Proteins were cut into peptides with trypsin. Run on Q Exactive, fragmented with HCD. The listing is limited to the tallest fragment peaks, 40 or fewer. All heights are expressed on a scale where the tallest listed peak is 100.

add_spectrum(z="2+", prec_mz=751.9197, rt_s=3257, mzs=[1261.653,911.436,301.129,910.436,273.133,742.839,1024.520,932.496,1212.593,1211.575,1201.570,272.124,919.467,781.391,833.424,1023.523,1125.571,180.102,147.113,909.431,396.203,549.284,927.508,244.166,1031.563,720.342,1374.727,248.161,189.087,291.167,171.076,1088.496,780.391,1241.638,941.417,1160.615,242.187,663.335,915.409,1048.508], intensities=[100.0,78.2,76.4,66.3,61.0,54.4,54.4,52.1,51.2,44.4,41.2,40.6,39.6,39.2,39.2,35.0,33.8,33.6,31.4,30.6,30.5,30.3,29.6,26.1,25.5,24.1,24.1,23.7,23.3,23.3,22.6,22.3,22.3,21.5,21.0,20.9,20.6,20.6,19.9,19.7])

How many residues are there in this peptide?
Its length is 13 residues.

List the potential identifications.
KITEVVLEEDVTK
Confidence: 99%

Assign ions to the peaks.
147.113 [y1]; 248.161 [y2]; 720.342 [y6]; 833.424 [y7]; 932.496 [y8]; 1031.563 [y9]; 1160.615 [y10]; 1261.653 [y11]; 1374.727 [y12]; 242.187 [b2]
Likely interfering peptide: HYLFYDGESVSGK, 2+, precursor 751.35. Ions: 291.167 [y3]; 301.129 [b2]; 663.335 [y7]; 941.417 [y9]; 1088.496 [y10]; 1201.570 [y11]